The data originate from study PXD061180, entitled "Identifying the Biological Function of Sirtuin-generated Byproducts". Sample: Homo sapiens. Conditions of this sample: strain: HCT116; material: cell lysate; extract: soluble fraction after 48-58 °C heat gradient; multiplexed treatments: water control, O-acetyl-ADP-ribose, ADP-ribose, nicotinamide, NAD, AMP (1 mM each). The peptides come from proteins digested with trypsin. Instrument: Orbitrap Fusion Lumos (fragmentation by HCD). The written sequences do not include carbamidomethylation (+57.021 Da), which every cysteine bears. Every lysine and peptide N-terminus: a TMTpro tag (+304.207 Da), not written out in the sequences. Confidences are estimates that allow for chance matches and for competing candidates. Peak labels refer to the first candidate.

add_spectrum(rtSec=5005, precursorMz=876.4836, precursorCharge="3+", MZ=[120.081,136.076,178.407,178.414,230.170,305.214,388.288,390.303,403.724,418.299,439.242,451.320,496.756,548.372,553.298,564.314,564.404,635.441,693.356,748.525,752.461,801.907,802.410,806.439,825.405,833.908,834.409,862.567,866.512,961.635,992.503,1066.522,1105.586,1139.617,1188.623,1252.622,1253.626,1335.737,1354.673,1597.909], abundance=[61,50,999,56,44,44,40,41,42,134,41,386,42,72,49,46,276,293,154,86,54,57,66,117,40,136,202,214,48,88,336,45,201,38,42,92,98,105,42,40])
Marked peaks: y1 at 451.320 | y2 at 564.404 | y3 at 635.441 | y4 at 748.525 | y5 at 862.567 | y6 at 961.635 | b2 at 564.314 | b3 at 693.356 | b4 at 806.439 | b6 at 992.503 | b7 at 1105.586 | b8 at 1252.622 | b8-CH4SO at 1188.623 | cleaved tag at 305.214 | b8 isotope at 1253.626
Top candidate: CVELADLM(+15.99)TQNAVNLAIK - confident
Elemental formula: C101[13C]14H197N25[15N]4O35S2
Cleavages seen: 12 of 17
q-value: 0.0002
Taxon: Homo sapiens
Neutral mass: 2626.429 Da
Order taken from the database: C1-V2, A5-D6, T9-A12